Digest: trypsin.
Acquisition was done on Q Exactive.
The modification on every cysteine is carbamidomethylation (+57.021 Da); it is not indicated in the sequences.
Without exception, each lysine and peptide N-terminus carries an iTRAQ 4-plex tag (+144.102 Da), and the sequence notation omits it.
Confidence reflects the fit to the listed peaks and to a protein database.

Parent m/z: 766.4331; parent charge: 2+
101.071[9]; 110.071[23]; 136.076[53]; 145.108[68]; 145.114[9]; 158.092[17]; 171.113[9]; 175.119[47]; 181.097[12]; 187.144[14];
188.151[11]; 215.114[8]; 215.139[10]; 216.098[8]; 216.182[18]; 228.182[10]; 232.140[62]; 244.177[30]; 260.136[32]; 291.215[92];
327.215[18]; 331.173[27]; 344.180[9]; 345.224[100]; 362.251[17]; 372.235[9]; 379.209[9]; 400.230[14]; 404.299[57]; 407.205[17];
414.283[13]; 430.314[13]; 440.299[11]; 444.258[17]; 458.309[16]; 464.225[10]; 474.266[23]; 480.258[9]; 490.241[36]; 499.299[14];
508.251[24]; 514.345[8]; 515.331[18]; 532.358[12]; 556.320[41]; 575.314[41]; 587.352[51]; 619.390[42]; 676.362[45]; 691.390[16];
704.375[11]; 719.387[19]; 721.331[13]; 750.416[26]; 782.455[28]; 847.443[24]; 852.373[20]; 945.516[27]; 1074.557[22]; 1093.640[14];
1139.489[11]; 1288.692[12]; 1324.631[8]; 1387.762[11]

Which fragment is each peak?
{"101.071": "Q immonium", "136.076": "Y immonium", "145.108": "intact tag", "187.144": "int TI-CO", "215.139": "int TI", "216.098": "int SQ", "216.182": "a1", "244.177": "b1", "291.215": "y1", "327.215": "b2-H2O", "344.180": "int TIE", "345.224": "b2", "404.299": "y2", "430.314": "a3", "440.299": "b3-H2O", "458.309": "b3", "514.345": "y3-H2O", "515.331": "y3-NH3", "532.358": "y3", "587.352": "b4", "619.390": "y4", "750.416": "b5", "782.455": "y5", "945.516": "y6", "1074.557": "y7", "1288.692": "y9"}

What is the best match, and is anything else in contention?
1. VTIEYYSQLK (0.99)

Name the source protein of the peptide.
4-trimethylaminobutyraldehyde dehydrogenase (Aldh9a1, Q9JLJ2), residues 472 to 481.

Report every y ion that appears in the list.
y1, y2, y3, y4, y5, y6, y7 and y9.

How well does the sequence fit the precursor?
The deviation from the calculated m/z of 766.4341 is -1.4 ppm.